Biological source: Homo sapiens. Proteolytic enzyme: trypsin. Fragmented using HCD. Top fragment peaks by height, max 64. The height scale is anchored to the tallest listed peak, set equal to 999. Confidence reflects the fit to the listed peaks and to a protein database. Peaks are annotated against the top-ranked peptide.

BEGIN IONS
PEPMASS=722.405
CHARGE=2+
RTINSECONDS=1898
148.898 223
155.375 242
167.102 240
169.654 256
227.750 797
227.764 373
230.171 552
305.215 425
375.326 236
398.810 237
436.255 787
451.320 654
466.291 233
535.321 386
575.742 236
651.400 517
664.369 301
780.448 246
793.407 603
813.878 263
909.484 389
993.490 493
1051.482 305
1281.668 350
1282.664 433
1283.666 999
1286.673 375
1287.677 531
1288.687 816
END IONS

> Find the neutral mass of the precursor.
Subtract 1.00728 from the m/z and multiply the result by 2: 1442.795 Da.

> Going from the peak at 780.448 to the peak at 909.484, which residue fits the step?
Observed difference: 129.036. Matching residue: glutamate (E). Residue mass: 129.043.

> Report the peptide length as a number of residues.
7 amino acid residues.

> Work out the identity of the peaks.
305.215 (cleaved tag); 436.255 (b(1)); 451.320 (y(1)); 535.321 (b(2)); 651.400 (y(3)); 664.369 (b(3)); 780.448 (y(4)); 793.407 (b(4)); 909.484 (y(5)); 993.490 (b(6))

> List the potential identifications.
(+304.21)-MVEEEAK(+304.21), 98%

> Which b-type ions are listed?
b1, b2, b3, b4 and b6.